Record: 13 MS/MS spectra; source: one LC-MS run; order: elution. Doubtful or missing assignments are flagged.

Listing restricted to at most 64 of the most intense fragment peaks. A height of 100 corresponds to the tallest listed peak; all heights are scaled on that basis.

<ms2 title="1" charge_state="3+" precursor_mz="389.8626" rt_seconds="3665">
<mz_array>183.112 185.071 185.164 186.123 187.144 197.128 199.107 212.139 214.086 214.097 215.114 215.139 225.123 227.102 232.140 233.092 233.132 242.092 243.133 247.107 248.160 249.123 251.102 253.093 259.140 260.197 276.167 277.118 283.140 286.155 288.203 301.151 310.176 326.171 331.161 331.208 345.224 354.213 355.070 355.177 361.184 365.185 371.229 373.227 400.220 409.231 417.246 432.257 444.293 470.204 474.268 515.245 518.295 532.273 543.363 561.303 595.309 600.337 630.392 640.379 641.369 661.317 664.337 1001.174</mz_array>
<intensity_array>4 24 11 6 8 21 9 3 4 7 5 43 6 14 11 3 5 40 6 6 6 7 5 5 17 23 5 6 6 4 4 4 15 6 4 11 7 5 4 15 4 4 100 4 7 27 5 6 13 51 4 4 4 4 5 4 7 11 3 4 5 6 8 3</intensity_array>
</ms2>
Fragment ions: y3 at 409.23 | y5 at 661.32 | y5(2+) at 331.16 | a2 at 185.16
Peptide call: LVFM[+15.9949]HDPHR
Match probability: 0.70
Observed mass: 1166.566 Da

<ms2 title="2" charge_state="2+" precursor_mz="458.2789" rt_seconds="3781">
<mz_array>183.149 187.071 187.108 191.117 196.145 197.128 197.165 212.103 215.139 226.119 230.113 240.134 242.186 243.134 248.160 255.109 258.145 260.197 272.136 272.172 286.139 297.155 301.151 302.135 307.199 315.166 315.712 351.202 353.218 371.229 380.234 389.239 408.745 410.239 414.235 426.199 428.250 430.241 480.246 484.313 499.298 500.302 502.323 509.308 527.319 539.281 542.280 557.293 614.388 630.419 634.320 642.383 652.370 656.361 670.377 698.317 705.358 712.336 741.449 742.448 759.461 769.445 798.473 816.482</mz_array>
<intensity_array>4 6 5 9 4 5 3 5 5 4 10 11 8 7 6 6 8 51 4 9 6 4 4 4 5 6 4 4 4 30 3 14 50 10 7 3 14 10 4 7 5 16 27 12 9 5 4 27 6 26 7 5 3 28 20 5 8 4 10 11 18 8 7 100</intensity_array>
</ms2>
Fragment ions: y2 at 260.20 | y3 at 389.24 | y4 at 502.32 | y5 at 630.42 | y5(2+) at 315.71 | y6 at 759.46 | y6(2+) at 380.23 | y7 at 816.48 | y7(2+) at 408.75 | b3 at 286.14 | b4 at 414.24 | b5 at 527.32 | b6 at 656.36 | b7 at 769.45 | y2-18 at 242.19 | y3-18 at 371.23 | y4-18 at 484.31 | y5-17(2+) at 307.20 | y6-18 at 741.45 | y7-18 at 798.47 | b5-18 at 509.31 | a3 at 258.15 | int GE at 187.07 | int LE-28 at 215.14 | int LE at 243.13 | int GEK-18 at 297.16 | int GEK at 315.17 | int GEKL at 428.25
Peptide call: VGEKLELK
Match probability: 0.99
Elemental formula: C41H74N10O13
Mass error: -0.5 ppm
Observed mass: 914.543 Da

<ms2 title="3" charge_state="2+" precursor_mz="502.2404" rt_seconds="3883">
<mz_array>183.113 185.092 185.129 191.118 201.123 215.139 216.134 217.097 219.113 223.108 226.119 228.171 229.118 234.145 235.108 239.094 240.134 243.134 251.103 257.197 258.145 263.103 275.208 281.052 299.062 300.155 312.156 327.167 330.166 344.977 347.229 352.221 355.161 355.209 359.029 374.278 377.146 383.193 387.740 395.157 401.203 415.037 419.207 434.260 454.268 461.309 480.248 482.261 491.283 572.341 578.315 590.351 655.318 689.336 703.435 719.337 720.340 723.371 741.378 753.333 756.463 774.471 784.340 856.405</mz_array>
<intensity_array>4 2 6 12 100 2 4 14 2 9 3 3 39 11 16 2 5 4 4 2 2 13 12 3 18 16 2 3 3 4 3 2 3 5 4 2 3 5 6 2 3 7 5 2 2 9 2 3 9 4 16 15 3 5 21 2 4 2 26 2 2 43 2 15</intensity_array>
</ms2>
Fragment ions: y2 at 234.15 | y3 at 347.23 | y4 at 434.26 | y5 at 491.28 | y6 at 578.32 | y7 at 741.38 | y8 at 856.41 | b2 at 263.10 | y2-18 at 216.13 | y7-18 at 723.37 | a2 at 235.11 | int GSI-18 at 240.13 | int GSI at 258.15 | int YSGS at 395.16
Peptide call: FDYSGSISK
Match probability: 0.99
Elemental formula: C45H66N10O16
Mass error: +0.4 ppm
Observed mass: 1002.466 Da
Apparently also in the isolation window: DLALESVKK, charge 2, m/z 501.79; its peaks: b2 at 229.12 | y2 at 275.21 | b3 at 300.16 | y3 at 374.28 | y4 at 461.31 | y5 at 590.35 | y6 at 703.44 | y7 at 774.47

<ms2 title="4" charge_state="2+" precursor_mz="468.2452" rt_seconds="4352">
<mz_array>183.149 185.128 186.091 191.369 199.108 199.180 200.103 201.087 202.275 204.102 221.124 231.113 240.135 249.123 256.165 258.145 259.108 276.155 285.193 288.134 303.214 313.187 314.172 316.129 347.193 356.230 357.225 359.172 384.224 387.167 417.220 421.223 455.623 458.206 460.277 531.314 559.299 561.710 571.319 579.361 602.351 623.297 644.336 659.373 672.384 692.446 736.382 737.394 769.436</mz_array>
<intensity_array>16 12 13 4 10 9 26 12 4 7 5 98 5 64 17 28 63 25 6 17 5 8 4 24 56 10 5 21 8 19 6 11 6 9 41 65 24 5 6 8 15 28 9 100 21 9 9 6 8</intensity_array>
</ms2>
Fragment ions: y2 at 276.16 | y3 at 347.19 | y4 at 460.28 | y5 at 531.31 | y6 at 602.35 | y7 at 659.37 | y2-18 at 258.15 | b2-18 at 259.11 | b3-18 at 316.13 | b4-18 at 387.17 | b5-18 at 458.21 | a2 at 249.12 | int AL at 185.13 | int GAA at 200.10 | int AE at 201.09 | int AAL at 256.17 | int GAAL at 313.19 | int LAE at 314.17
Peptide call: EFGAALAEK
Match probability: 0.99
Elemental formula: C42H66N10O14
Mass error: -0.2 ppm
Observed mass: 934.476 Da

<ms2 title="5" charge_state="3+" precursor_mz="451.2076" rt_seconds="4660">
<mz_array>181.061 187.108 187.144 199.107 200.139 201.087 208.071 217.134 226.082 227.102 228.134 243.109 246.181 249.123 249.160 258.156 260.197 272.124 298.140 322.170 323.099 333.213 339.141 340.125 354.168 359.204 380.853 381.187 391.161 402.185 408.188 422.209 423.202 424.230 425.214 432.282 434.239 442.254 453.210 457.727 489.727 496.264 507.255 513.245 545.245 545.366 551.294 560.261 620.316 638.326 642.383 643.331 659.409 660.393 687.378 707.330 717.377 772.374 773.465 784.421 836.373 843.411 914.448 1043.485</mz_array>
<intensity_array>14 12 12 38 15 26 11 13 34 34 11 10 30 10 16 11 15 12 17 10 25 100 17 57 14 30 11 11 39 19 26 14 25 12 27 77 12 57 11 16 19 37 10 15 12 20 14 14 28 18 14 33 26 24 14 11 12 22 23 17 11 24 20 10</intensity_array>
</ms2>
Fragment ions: y3 at 423.20 | y4 at 560.26 | y5 at 707.33 | y5(2+) at 354.17 | y6 at 836.37 | y8(2+) at 489.73 | y10(3+) at 402.19 | y2-64 at 258.16 | y3-64 at 359.20 | y4-64 at 496.26 | y4-17(2+) at 272.12 | y5-64 at 643.33 | y5-64(2+) at 322.17 | y6-64 at 772.37 | y7-64 at 843.41 | y8-64 at 914.45 | y8-64(2+) at 457.73 | y9-64 at 1043.49 | y9-18(2+) at 545.25 | a2 at 217.13
Peptide call: FPEAAEFHTM[+15.9949]R
Match probability: 0.90
Elemental formula: C60H86N16O18S
Mass error: -1.3 ppm
Observed mass: 1350.601 Da

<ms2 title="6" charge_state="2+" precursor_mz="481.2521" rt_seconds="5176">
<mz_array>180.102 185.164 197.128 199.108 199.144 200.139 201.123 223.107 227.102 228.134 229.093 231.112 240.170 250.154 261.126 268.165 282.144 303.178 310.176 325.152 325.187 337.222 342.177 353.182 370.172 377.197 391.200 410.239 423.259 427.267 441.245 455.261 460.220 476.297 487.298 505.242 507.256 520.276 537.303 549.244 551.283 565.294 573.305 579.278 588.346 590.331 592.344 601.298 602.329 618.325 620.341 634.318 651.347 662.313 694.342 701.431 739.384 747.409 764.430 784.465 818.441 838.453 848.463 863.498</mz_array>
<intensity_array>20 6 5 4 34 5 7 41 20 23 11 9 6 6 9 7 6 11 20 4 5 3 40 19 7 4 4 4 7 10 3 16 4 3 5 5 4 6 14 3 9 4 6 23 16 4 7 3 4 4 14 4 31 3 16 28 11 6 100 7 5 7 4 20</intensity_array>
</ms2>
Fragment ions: y7 at 694.34 | b3 at 268.17 | b7 at 620.34 | y2-18 at 227.10 | y6-18 at 579.28 | b3-18 at 250.15 | b7-18 at 602.33 | a3 at 240.17 | a7 at 592.34
Peptide call: GPIPPSAPEP
Match probability: 0.60
Observed mass: 960.490 Da
Apparently also in the isolation window: VVLNNLYK, charge 2, m/z 481.79; its peaks: b2 at 199.14 | y2 at 310.18 | y3 at 423.26 | y4 at 537.30 | y5 at 651.35 | y6 at 764.43 | y7 at 863.50

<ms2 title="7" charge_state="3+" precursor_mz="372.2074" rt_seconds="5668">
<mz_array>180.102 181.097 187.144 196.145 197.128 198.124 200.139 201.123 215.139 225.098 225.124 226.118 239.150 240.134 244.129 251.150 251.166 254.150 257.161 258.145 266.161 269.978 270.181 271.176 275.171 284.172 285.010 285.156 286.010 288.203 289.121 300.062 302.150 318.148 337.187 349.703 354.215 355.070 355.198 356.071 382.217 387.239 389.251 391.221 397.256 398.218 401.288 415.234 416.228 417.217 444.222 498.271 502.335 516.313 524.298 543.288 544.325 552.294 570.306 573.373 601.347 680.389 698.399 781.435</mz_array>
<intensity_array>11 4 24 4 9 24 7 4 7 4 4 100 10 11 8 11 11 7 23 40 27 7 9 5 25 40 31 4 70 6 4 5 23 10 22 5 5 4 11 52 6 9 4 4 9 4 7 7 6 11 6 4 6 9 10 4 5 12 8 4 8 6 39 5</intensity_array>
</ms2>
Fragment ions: y2 at 284.17 | y3 at 397.26 | y4 at 544.33 | y5 at 601.35 | y6 at 698.40 | y6(2+) at 349.70 | b3 at 270.18 | b4 at 417.22 | y2-18 at 266.16 | y7-64 at 781.44
Peptide call: VGIM[+15.9949]PGFIHK
Match probability: 0.90
Elemental formula: C52H83N13O12S
Mass error: -0.1 ppm
Observed mass: 1113.600 Da

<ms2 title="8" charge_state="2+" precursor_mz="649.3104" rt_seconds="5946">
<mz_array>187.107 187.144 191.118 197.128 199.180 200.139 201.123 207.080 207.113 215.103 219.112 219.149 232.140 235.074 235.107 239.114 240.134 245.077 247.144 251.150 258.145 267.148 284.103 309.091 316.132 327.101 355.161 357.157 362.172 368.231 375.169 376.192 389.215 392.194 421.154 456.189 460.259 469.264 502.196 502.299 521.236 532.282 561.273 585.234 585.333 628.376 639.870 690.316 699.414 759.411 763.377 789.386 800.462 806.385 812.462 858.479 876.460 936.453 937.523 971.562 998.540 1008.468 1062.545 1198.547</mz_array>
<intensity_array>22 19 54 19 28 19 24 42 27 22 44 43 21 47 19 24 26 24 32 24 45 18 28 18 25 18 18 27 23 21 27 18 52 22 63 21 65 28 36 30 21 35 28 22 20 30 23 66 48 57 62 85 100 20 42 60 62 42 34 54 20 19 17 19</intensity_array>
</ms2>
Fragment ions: y5 at 561.27 | y6 at 690.32 | y7 at 789.39 | y8 at 936.45 | y10 at 1198.55 | b2 at 215.10 | b3 at 362.17 | a2 at 187.11
Peptide call: VDFFVENGTNR
Match probability: 0.90
Elemental formula: C57H84N16O19
Mass error: -2.8 ppm
Observed mass: 1296.606 Da
Apparently also in the isolation window: M[+15.9949]SWLNM[+15.9949]LNQK, charge 2, m/z 648.81; its peaks: b2 at 235.07 | y3 at 389.22 | b3 at 421.15 | y4 at 502.30 | y6 at 763.38 | y7 at 876.46 | y8 at 1062.55

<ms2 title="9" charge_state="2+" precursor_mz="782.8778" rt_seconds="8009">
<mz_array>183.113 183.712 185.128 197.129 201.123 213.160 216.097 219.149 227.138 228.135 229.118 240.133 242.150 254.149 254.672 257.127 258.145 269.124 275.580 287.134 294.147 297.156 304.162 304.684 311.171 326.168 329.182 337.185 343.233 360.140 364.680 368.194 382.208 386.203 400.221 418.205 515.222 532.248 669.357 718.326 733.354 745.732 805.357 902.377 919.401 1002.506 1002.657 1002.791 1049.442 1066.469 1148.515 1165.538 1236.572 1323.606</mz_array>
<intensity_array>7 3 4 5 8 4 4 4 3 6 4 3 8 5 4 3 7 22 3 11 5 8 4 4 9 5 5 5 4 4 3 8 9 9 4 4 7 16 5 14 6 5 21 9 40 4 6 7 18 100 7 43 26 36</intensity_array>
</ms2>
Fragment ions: y2 at 304.16 | y3 at 418.21 | y4 at 532.25 | y5 at 718.33 | y6 at 805.36 | y7 at 919.40 | y8 at 1066.47 | y9 at 1165.54 | y10 at 1236.57 | y11 at 1323.61 | b3 at 242.15 | b4 at 329.18 | b5 at 400.22 | y2-17 at 287.13 | y4-17 at 515.22 | y7-17 at 902.38 | y8-17 at 1049.44 | y9-17 at 1148.52 | b4-18 at 311.17 | b5-18 at 382.21 | int IS-18 at 183.11 | int AI at 185.13 | int IS at 201.12 | int SAV-18 at 240.13 | int SAV at 258.15
Peptide call: GAISAVFNSWNNER
Match probability: 0.99
Elemental formula: C68H101N21O22
Mass error: -1.2 ppm
Observed mass: 1563.741 Da

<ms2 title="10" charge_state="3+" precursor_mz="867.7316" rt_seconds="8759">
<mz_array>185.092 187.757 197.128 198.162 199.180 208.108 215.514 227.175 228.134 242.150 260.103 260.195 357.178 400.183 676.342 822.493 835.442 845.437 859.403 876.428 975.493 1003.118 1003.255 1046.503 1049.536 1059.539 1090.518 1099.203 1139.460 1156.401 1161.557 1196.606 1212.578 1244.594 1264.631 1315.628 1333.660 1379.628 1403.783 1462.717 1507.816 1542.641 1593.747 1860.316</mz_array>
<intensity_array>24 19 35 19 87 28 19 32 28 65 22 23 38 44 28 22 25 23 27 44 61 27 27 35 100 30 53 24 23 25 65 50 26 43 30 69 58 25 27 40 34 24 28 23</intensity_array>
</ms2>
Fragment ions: y8 at 845.44 | y10 at 1049.54 | y11 at 1196.61 | y12 at 1333.66 | y13 at 1462.72 | y14 at 1593.75 | y19(2+) at 1046.50 | y9-17 at 975.49 | y12-18 at 1315.63 | int ENI at 357.18 | int PSSQ at 400.18
Peptide call: FGM[+15.9949]SAPSSQVMEHFGFTAENIAAR
Match probability: 0.90
Elemental formula: C113H169N31O36S2
Mass error: -2.2 ppm
Observed mass: 2600.173 Da

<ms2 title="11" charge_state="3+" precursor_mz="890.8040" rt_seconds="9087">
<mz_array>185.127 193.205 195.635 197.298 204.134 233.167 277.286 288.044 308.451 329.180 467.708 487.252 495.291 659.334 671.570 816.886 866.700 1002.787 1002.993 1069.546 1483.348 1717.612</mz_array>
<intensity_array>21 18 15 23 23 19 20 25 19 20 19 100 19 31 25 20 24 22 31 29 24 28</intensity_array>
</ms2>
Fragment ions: y2 at 204.13 | y5 at 487.25 | y7 at 659.33 | b2 at 185.13 | b10 at 1069.55 | int QLS at 329.18
Peptide call: LAEAELKNAELQLSWTTITAPADGK
Match probability: 0.60
Observed mass: 2669.390 Da

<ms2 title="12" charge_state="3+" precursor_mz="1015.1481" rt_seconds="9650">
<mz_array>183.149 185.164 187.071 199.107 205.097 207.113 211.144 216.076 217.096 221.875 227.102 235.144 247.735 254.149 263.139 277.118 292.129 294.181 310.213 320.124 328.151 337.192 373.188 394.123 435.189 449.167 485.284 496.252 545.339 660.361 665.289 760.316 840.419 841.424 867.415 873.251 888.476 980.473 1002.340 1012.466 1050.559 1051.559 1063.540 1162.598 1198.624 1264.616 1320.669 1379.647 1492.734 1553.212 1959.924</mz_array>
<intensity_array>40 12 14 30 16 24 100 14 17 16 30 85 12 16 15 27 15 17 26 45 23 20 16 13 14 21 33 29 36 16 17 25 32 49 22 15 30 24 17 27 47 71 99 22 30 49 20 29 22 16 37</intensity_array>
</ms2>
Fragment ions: y4 at 545.34 | y5 at 660.36 | y7 at 888.48 | y10 at 1264.62 | y11 at 1379.65 | y12 at 1492.73 | y17(2+) at 1012.47 | b2 at 263.14 | b4 at 435.19 | y17-64 at 1959.92 | y17-64(2+) at 980.47 | a2 at 235.14 | int PLV at 310.21 | int DGF at 320.12 | int PET at 328.15 | int DGFE at 449.17
Peptide call: YVDGFEPLVPETGM[+15.9949]IDFNDVEDLERK
Match probability: 0.90
Elemental formula: C135H203N31O47S
Mass error: +1.9 ppm
Observed mass: 3042.422 Da
Apparently also in the isolation window: SFGEM[+15.9949]FDFPLPEEPNVR, charge 2, m/z 1013.97; its peaks: b3 at 292.13 | y4 at 485.28 | y7 at 840.42 | y9 at 1050.56

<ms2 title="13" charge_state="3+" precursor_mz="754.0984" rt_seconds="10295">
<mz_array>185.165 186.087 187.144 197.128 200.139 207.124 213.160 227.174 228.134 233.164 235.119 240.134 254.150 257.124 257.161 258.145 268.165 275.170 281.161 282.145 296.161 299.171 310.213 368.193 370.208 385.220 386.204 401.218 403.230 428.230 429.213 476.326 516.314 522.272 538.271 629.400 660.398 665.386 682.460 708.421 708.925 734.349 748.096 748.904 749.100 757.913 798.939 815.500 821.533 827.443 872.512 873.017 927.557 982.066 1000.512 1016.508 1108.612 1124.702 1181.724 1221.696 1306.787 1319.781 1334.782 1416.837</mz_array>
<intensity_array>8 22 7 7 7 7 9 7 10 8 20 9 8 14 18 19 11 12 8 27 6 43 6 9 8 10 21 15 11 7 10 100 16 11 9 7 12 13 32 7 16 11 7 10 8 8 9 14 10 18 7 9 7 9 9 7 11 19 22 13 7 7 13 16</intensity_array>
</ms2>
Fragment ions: y2 at 275.17 | y3 at 403.23 | y4 at 516.31 | y5 at 629.40 | y7 at 815.50 | y10 at 1124.70 | y11 at 1181.72 | y13(2+) at 708.42 | y16(2+) at 872.51 | b2 at 186.09 | b3 at 299.17 | y2-18 at 257.16 | y2-17 at 258.15 | y3-18 at 385.22 | y3-17 at 386.20 | b3-18 at 281.16 | b3-17 at 282.15 | b4-18 at 428.23 | b4-17 at 429.21 | b8-18 at 827.44 | b15-18(2+) at 757.91 | parent-18(3+) at 748.10 | int GPL at 268.17 | int PLV at 310.21 | int IQQ at 370.21 | y16(2+) iso1 at 873.02
Peptide call: QGLFATLNPHGPLVSVIIQQK
Match probability: 0.99
Elemental formula: C104H170N28O28
Mass error: -0.3 ppm
Observed mass: 2259.273 Da

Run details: Organism: Chlorobaculum tepidum TLS. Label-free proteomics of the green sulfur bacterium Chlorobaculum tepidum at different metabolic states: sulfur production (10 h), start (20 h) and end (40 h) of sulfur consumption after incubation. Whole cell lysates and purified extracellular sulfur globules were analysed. Sample conditions: material: whole cell lysate; time: 40 hours post incubation. The peptides come from proteins digested with trypsin. MS2 fragmentation method: HCD.